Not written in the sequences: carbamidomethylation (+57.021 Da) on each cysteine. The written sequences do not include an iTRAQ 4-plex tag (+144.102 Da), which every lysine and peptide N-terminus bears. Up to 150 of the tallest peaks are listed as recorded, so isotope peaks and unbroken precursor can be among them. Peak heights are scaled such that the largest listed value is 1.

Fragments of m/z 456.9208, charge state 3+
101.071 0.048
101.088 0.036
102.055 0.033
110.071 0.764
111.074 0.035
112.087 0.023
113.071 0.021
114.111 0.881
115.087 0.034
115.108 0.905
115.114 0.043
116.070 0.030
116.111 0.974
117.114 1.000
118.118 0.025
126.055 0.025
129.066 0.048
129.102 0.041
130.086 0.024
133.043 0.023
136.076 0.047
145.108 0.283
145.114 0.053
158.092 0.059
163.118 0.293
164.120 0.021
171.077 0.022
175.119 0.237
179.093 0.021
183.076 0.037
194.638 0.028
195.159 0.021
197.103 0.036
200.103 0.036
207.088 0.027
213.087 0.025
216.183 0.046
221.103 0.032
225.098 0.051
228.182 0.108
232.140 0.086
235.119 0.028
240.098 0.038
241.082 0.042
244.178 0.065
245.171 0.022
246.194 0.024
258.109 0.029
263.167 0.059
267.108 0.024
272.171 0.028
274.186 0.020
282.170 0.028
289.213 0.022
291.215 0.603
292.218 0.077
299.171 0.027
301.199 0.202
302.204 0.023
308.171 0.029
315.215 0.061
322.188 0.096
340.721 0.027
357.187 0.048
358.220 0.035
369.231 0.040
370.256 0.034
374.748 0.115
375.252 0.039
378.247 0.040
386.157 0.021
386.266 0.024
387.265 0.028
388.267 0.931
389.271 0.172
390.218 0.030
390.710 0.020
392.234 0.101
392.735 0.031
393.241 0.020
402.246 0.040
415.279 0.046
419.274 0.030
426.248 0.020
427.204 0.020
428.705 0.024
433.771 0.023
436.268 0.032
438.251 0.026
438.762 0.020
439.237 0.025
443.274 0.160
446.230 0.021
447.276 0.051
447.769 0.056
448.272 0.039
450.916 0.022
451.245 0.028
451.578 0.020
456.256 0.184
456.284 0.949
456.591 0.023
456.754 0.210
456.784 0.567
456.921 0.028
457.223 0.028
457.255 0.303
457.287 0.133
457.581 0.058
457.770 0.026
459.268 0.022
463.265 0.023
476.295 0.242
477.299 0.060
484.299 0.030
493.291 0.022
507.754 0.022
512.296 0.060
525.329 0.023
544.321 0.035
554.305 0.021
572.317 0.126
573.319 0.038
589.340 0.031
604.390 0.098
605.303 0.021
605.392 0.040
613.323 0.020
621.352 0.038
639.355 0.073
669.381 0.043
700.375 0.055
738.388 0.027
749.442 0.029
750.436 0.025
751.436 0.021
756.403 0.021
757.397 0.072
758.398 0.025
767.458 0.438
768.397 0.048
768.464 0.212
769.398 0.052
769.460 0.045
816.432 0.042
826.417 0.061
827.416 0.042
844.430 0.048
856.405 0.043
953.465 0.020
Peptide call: VAQEQGSHPK - 0.99
PTMs: only the fixed ones
Molecular formula: C53[13C]6H97N17[15N]2O18
Calculated monoisotopic mass: 1367.7401 Da
Mass error: +0.3 ppm
Share of listed intensity explained: 54%
Cleavages seen: 9 of 9
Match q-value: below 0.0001
Protein match: Myosin-14 (Myh14, Q6URW6)
Residues: 576-585
Residues the ladder does not order: none
Fragment ions: 291.22 [y1 +K]; 388.27 [y2 +P]; 194.64 [y2++]; 525.33 [y3 +H]; 263.17 [y3++]; 669.38 [y5 +GS]; 244.18 [b1 +V]; 315.22 [b2 +A]; 443.27 [b3 +Q]; 572.32 [b4 +E]; 700.38 [b5 +Q]; 757.40 [b6 +G]; 844.43 [b7 +S]; 274.19 [y1-NH3]; 370.26 [y2-H2O]; 390.22 [y6-H2O++]; 390.71 [y6-NH3++]; 426.25 [b3-NH3]; 554.31 [b4-H2O]; 826.42 [b7-H2O]; 216.18 [a1]; 415.28 [a3]; 544.32 [a4]; 816.43 [a7]; 450.92 [precursor-H2O+++]; 451.25 [precursor-NH3+++]; 456.92 [precursor+++]; 197.10 [internal SH-CO]; 200.10 [internal AQ]; 207.09 [internal SH-H2O]; 225.10 [internal SH]; 235.12 [internal HP]; 240.10 [internal QE-H2O]; 258.11 [internal QE]; 101.07 [imm. Q]; 102.06 [imm. E]; 110.07 [imm. H]; 145.11 [cleaved tag]; 114.11 [tag reporter]; 115.11 [tag reporter]; 115.11 [tag reporter]; 116.11 [tag reporter]; 117.11 [tag reporter]; 111.07 [imm. H isotope]; 118.12 [tag reporter isotope]; 292.22 [y1 isotope]; 389.27 [y2 isotope]; 451.58 [precursor-NH3+++ isotope]; 573.32 [b4 isotope]; 758.40 [b6 isotope]; 827.42 [b7-H2O isotope]

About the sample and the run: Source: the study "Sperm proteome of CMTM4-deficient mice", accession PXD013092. Material from Mus musculus was analysed. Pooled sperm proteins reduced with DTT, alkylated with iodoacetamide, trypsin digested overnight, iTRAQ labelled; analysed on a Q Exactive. The sample: material: sperm; itraq mix: Cmtm4 knockout and wild type. Peptides were produced with trypsin as the protease. Data were collected on Q Exactive.